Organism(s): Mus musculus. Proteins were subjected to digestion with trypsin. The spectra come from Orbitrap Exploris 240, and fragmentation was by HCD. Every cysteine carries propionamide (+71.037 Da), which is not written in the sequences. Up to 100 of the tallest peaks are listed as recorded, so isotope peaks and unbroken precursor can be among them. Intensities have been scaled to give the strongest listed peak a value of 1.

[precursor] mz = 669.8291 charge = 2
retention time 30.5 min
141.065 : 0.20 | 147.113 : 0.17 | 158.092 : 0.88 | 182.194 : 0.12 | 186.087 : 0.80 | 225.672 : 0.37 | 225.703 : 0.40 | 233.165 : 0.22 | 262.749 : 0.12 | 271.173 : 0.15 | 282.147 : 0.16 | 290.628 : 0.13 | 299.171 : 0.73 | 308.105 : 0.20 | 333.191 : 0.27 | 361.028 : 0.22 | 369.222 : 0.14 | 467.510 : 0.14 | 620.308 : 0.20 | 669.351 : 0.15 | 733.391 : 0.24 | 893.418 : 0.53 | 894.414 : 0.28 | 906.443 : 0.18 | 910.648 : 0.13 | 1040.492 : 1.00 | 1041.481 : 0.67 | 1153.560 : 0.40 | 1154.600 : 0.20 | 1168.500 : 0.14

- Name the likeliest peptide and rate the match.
  NALFCLDSAWK
Confidence: 0.99
Competing matches: none

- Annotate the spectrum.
  y1 (147.113), y2 (333.191), y7 (893.418), y8 (1040.492), y9 (1153.560), b2 (186.087), b3 (299.171), b3-NH3 (282.147), a2 (158.092), a3 (271.173), y7 M+1 (894.414)

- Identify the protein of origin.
  Alpha-2-macroglobulin (A2M, Q7SIH1, Bos taurus), residues 1160 to 1170.

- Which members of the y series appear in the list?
  y1, y2, y7, y8 and y9.

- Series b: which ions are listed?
  b2 and b3.